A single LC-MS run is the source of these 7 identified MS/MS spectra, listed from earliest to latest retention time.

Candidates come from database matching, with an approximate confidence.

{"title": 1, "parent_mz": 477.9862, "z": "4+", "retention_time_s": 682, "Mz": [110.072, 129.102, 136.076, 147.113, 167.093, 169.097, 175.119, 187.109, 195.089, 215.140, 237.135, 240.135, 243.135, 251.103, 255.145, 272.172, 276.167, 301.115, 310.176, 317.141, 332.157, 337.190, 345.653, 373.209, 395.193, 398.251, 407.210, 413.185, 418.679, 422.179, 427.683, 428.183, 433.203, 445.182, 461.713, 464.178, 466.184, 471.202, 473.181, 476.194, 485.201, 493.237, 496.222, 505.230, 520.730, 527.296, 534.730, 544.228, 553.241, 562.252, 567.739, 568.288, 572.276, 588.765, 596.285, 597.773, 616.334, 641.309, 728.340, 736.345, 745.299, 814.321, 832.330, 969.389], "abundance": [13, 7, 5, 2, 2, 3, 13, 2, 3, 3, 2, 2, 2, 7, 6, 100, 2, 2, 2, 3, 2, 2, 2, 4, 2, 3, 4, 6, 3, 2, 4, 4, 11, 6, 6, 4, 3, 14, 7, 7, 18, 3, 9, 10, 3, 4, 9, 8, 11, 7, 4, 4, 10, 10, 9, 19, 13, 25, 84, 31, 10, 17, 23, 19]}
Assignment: TKLESGVANSGHSYAMTR
Match probability: 98%
Other contenders: -
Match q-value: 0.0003
Precursor neutral mass: 1907.916 Da
Residues the ladder does not order: T1-G6, Y14-A15
Fragment annotation: 175.119 [y1] | 276.167 [y2] | 407.210 [y3] | 641.309 [y5] | 728.340 [y6] | 433.203 [y7++] | 461.713 [y8++] | 505.230 [y9++] | 562.252 [y10++] | 597.773 [y11++] | 616.334 [b6] | 496.222 [y9-H2O++] | 553.241 [y10-H2O++] | 588.765 [y11-H2O++] | 445.182 [GHSY internal] | 110.072 [immonium H] | 136.076 [immonium Y]

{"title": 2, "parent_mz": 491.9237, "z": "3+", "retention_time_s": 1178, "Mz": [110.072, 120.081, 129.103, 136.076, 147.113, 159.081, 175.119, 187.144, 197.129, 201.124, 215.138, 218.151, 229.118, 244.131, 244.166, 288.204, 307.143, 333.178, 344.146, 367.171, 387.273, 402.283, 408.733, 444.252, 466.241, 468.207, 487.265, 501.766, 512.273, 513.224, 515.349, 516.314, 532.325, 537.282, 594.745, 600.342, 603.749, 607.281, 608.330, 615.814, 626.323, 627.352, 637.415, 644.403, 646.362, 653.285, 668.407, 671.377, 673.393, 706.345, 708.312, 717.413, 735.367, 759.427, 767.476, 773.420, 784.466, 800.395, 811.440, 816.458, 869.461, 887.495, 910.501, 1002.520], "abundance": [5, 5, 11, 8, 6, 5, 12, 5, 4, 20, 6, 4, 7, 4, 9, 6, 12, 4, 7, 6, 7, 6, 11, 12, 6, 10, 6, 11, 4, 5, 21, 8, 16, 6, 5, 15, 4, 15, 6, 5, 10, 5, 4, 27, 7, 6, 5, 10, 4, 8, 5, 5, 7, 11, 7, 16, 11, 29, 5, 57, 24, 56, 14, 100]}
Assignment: SGVDIDAGDELVKR
Match probability: 99%
Other contenders: -
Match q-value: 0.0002
Precursor neutral mass: 1472.749 Da
Residues the ladder does not order: S1-V3, D4-I5, E10-L11, V12-K13
Fragment annotation: 175.119 [y1] | 402.283 [y3] | 644.403 [y5] | 759.427 [y6] | 816.458 [y7] | 408.733 [y7++] | 887.495 [y8] | 444.252 [y8++] | 1002.520 [y9] | 501.766 [y9++] | 615.814 [y11++] | 244.131 [b3] | 201.124 [DI-CO internal] | 229.118 [DI internal] | 344.146 [DID internal]

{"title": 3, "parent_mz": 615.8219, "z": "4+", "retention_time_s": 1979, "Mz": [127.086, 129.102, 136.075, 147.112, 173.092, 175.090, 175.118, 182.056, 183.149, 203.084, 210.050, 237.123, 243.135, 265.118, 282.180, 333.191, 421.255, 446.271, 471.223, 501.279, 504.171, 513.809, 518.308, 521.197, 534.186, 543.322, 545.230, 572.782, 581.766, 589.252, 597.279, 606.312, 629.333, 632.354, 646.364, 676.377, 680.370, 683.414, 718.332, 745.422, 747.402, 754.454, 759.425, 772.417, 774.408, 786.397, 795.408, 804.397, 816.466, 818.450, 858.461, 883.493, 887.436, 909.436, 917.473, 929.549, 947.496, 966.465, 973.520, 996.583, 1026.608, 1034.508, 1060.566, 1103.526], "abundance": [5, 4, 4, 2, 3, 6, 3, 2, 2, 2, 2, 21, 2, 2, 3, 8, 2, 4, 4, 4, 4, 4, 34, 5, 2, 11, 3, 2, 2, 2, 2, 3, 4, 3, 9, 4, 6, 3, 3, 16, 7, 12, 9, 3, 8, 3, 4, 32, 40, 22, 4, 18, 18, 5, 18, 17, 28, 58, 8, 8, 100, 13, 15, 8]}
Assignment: AMEALNNKDFDGKPLAVQPFVR
Match probability: 90%
Other contenders: -
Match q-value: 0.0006
Precursor neutral mass: 2459.258 Da
Residues the ladder does not order: A1-M2, E3-K13, F20-V21
Fragment annotation: 175.118 [y1] | 421.255 [y3] | 518.308 [y4] | 646.364 [y5] | 745.422 [y6] | 816.466 [y7] | 929.549 [y8] | 1026.608 [y9] | 513.809 [y9++] | 203.084 [b2] | 501.279 [y4-NH3] | 629.333 [y5-NH3] | 175.090 [a2] | 282.180 [PLA internal]

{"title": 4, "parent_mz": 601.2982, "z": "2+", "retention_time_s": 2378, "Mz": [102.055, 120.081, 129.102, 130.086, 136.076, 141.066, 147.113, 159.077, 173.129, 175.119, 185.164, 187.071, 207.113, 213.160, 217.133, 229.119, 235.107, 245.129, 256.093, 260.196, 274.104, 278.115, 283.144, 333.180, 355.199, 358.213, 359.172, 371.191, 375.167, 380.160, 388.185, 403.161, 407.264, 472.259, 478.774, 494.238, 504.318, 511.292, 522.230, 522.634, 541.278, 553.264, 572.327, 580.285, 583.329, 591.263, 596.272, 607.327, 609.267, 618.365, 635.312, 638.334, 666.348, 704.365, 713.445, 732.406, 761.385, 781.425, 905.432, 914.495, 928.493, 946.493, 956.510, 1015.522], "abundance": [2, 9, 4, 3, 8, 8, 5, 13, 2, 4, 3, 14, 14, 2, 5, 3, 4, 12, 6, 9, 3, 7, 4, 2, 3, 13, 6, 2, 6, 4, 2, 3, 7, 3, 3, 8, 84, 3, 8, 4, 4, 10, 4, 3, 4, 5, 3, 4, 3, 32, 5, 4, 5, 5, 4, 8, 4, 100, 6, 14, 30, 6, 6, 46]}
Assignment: GESFYNPFLK
Match probability: 99%
Other contenders: -
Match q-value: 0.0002
Precursor neutral mass: 1200.582 Da
Residues the ladder does not order: G1-E2
Fragment annotation: 147.113 [y1] | 260.196 [y2] | 407.264 [y3] | 504.318 [y4] | 618.365 [y5] | 781.425 [y6] | 928.493 [y7] | 1015.522 [y8] | 187.071 [b2] | 274.104 [b3] | 129.102 [y1-H2O] | 130.086 [y1-NH3] | 256.093 [b3-H2O] | 403.161 [b4-H2O] | 159.077 [a2] | 207.113 [SF-CO internal] | 217.133 [PF-CO internal] | 235.107 [SF internal] | 245.129 [PF internal] | 278.115 [YN internal] | 358.213 [PFL internal] | 359.172 [NPF internal] | 375.167 [YNP internal] | 102.055 [immonium E] | 120.081 [immonium F] | 136.076 [immonium Y]

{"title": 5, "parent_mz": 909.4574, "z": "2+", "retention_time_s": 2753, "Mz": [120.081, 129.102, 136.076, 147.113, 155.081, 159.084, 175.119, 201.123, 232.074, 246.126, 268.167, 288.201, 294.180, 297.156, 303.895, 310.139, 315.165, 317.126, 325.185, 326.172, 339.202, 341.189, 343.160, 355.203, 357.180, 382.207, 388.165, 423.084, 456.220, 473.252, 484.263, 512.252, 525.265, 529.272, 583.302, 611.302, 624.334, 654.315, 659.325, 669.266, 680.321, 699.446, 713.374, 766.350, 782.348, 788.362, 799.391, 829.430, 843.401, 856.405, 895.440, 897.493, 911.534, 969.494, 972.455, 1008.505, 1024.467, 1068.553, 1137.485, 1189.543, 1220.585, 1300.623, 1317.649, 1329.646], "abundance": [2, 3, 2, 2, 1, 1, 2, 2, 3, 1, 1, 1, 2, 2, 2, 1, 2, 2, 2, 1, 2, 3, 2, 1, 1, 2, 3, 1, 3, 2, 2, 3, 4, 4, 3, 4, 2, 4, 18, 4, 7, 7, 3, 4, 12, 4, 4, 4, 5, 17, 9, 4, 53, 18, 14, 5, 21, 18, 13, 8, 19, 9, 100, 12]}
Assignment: AC[+57.0215]VGLPPDNNMLLEFK
Match probability: 90%
Other contenders: -
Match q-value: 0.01
Precursor neutral mass: 1816.900 Da
Residues the ladder does not order: A1-C2, V3-G4, P7-D8, N9-E14
Fragment annotation: 147.113 [y1] | 294.180 [y2] | 1008.505 [y8] | 1220.585 [y10] | 1317.649 [y11] | 659.325 [y11++] | 232.074 [b2] | 388.165 [b4] | 129.102 [y1-H2O] | 1300.623 [y11-NH3] | 268.167 [GLP internal] | 310.139 [PPD internal] | 317.126 [C[+57.0215]VG internal] | 669.266 [PPDNNM internal] | 120.081 [immonium F]

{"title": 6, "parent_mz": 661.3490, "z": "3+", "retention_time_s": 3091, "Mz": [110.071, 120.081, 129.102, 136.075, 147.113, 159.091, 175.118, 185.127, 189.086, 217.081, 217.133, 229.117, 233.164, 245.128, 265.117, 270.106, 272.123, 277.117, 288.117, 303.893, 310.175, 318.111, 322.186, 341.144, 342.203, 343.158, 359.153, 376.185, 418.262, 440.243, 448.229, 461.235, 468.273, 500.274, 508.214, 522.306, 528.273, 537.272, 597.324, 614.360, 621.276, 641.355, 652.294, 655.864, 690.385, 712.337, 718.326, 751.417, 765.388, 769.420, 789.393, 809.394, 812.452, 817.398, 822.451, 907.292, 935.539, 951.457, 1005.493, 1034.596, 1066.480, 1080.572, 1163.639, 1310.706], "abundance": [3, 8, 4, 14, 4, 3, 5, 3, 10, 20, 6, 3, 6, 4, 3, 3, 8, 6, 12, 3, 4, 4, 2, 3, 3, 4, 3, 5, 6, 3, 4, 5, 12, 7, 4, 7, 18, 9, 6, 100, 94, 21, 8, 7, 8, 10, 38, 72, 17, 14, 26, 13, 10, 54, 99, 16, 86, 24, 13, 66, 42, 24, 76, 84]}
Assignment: SEAAEALFEVLAHPQITR
Match probability: 99%
Other contenders: -
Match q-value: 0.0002
Precursor neutral mass: 1981.025 Da
Residues the ladder does not order: S1-E2, E5-L7, P14-T17
Fragment annotation: 175.118 [y1] | 614.360 [y5] | 751.417 [y6] | 822.451 [y7] | 935.539 [y8] | 468.273 [y8++] | 1034.596 [y9] | 1163.639 [y10] | 1310.706 [y11] | 655.864 [y11++] | 812.452 [y14++] | 217.081 [b2] | 288.117 [b3] | 359.153 [b4] | 500.274 [y4-NH3] | 597.324 [y5-NH3] | 270.106 [b3-H2O] | 341.144 [b4-H2O] | 189.086 [a2] | 185.127 [AL internal] | 229.117 [EV internal] | 272.123 [EAA internal] | 277.117 [FE internal] | 322.186 [LAH internal] | 342.203 [EVL internal] | 343.158 [AAEA internal] | 376.185 [FEV internal] | 461.235 [EALF internal] | 110.071 [immonium H] | 120.081 [immonium F]

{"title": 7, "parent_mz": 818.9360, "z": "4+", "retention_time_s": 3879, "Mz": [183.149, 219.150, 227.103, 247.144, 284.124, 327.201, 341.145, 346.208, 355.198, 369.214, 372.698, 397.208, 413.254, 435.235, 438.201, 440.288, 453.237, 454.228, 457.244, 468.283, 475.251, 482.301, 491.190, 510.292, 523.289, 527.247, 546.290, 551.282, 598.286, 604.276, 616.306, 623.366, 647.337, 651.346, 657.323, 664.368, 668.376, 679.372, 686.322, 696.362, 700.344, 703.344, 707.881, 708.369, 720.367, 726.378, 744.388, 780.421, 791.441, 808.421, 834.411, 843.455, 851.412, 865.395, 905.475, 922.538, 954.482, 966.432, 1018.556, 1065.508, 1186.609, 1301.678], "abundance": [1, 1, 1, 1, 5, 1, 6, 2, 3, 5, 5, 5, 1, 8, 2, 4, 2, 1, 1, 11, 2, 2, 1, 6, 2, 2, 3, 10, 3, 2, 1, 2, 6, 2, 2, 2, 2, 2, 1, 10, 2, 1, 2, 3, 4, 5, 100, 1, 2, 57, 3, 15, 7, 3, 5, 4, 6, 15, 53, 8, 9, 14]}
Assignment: LPSAVPGGEPIPEGLLWLLM[+15.9949]TNQVPTAEQAK
Match probability: 98%
Other contenders: -
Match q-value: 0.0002
Precursor neutral mass: 3271.715 Da
Residues the ladder does not order: L1-A4, P6-G8, P12-G14, L15-M20, T21-Q23, Q29-K31
Fragment annotation: 346.208 [y3] | 475.251 [y4] | 546.290 [y5] | 647.337 [y6] | 744.388 [y7] | 372.698 [y7++] | 843.455 [y8] | 1186.609 [y11] | 369.214 [b4] | 468.283 [b5] | 679.372 [b8] | 808.421 [b9] | 905.475 [b10] | 1018.556 [b11] | 1301.678 [b14] | 457.244 [y4-H2O] | 726.378 [y7-H2O] | 954.482 [y9-NH3] | 183.149 [a2] | 440.288 [a5] | 780.421 [a9] | 227.103 [EP internal] | 284.124 [GEP internal] | 341.145 [PGGE internal] | 355.198 [PSAV internal] | 397.208 [GEPI internal] | 413.254 [LLW internal] | 438.201 [PGGEP internal] | 491.190 [M[+15.9949]TNQ internal] | 510.292 [PEGLL internal] | 527.247 [PTAEQ internal] | 551.282 [PGGEPI internal] | 598.286 [PTAEQA internal]

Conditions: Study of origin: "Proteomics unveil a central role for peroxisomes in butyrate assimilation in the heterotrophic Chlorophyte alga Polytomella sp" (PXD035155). The sample originates from Polytomella sp. SAG 198.80. The sample: strain: SAG 198.80; material: cells; medium: HBP medium with butyrate (1 gC/L); time: exponential growth phase. The peptides result from digestion with trypsin. Analysis was carried out on Q Exactive HF.